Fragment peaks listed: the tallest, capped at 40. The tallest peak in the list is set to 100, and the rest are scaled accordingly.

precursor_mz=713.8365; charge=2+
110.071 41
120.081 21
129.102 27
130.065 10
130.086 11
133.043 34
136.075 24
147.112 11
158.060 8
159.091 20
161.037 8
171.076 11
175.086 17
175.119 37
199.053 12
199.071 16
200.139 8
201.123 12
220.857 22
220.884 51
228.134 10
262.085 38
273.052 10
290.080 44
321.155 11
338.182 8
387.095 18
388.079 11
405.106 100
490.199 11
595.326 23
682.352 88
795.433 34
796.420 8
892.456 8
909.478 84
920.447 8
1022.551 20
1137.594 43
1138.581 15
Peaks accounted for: 405.106 -> b3 | 682.352 -> y6 | 909.478 -> y8 | 290.080 -> b2 | 1137.594 -> y10 | 262.085 -> a2 | 175.119 -> y1 | 795.433 -> y7 | 133.043 -> a1 | 136.075 -> immonium Y | 595.326 -> y5 | 1022.551 -> y9 | 387.095 -> b3-H2O | 201.123 -> internal-IS | 321.155 -> y2-NH3 | 228.134 -> internal-IN | 200.139 -> internal-IN-CO | 338.182 -> y2 | 892.456 -> y8-NH3
Likeliest peptide: C[Carbamidomethyl]EDINISGSLYR, probability 99%
Elemental formula: C59H95N17O22S
Calculated mass: 1425.6558 Da
Error: +1.8 ppm
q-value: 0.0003
Taxon: Plasmodium falciparum

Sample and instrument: Material from Plasmodium falciparum 3D7 was analysed. Sample conditions: material: asexual blood-stage parasites (saponin-isolated); genotype: PfCullin-2-cDDHA knock-in (HA-tagged); treatment: bait PfCullin-2-HA; extract: anti-HA immunoprecipitate. The digestion used trypsin. Instrument used: Q Exactive HF. Fragmentation used: HCD.